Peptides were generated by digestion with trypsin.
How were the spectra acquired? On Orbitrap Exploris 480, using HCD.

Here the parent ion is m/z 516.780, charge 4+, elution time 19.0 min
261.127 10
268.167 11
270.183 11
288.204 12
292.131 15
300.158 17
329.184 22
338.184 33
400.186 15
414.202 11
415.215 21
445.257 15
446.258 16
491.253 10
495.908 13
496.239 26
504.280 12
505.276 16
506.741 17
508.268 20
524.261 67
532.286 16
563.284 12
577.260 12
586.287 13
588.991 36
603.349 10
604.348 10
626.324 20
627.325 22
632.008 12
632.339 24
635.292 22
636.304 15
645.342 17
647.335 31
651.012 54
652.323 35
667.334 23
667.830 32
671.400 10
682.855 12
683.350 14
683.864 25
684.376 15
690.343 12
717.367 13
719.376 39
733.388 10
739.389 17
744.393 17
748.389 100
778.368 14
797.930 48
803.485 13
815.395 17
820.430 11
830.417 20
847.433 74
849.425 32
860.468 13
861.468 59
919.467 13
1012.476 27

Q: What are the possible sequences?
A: IGEGLVELKLPHGEHGGHGK [secure]

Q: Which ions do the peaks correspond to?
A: 270.183 [int(GLV)]; 300.158 [b3]; 506.741 [y10 2+]; 532.286 [y15 3+]; 563.284 [y11 2+]; 588.991 [y17 3+]; 627.325 [y12 2+]; 632.008 [y18 3+]; 632.339 [y18 3+ 13C]; 651.012 [y19 3+]; 683.864 [y13 2+]; 739.389 [y14-H2O 2+]; 748.389 [y14 2+]; 778.368 [y8]; 797.930 [y15 2+]; 1012.476 [y10]

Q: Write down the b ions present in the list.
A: b3.

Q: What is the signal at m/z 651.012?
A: The signal at m/z 651.012 is annotated y19 3+: the last 19 residues (GEGLVELKLPHGEHGGHGK), charge 3+.

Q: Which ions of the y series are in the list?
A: y8, y10, y11, y12, y13, y14, y15, y17, y18 and y19.

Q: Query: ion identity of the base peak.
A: The identity of the m/z 748.389 peak is y14 2+: the last 14 residues (ELKLPHGEHGGHGK), charge 2+.